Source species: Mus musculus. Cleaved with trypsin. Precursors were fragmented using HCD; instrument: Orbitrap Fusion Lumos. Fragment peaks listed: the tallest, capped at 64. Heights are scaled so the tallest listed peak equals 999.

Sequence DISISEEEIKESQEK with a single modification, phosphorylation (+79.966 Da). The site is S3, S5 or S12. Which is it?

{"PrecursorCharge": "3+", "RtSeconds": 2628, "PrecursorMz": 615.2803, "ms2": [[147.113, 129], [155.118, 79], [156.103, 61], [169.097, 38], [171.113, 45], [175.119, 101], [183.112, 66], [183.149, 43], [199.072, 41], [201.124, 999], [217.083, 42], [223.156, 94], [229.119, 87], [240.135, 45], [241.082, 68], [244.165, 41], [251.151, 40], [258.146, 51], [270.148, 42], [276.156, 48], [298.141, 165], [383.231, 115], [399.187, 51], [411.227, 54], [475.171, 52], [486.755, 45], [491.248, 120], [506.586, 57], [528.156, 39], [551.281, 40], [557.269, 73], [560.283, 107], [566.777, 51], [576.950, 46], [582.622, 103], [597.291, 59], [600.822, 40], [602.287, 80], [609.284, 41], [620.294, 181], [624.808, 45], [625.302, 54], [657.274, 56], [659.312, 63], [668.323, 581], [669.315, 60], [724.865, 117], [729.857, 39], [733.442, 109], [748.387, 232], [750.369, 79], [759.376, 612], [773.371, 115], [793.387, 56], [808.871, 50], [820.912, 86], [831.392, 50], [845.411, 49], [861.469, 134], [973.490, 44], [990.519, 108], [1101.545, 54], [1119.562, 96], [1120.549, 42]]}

y11^2 at 668.323 and y12^2 at 724.865 can be explained by S3 but not by S5. The site that agrees with y5 at 620.294, y11^2 at 668.323 and y6 at 748.387 is S3 and not S12. The residue carrying it is S3: DIS(ph)ISEEEIKESQEK.

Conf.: 0.98
Annotation: y1 (147.11) | int SE-18 (199.07) | a2 (201.12) | int SE (217.08) | b2 (229.12) | y2-18 (258.15) | y2 (276.16) | b3-98 (298.14) | b4-98 (411.23) | int SEEE (475.17) | y8-18^2 (486.76) | y4 (491.25) | y9-18^2 (551.28) | y9^2 (560.28) | precursor-98^3 (582.62) | y5-18 (602.29) | precursor-18^3 (609.28) | y5 (620.29) | y10^2 (624.81) | y11-18^2 (659.31) | y11^2 (668.32) | y12^2 (724.87) | y6 (748.39) | y13-98^2 (759.38) | y7 (861.47) | y8-17 (973.49) | y8 (990.52) | y9-18 (1101.55) | y9 (1119.56)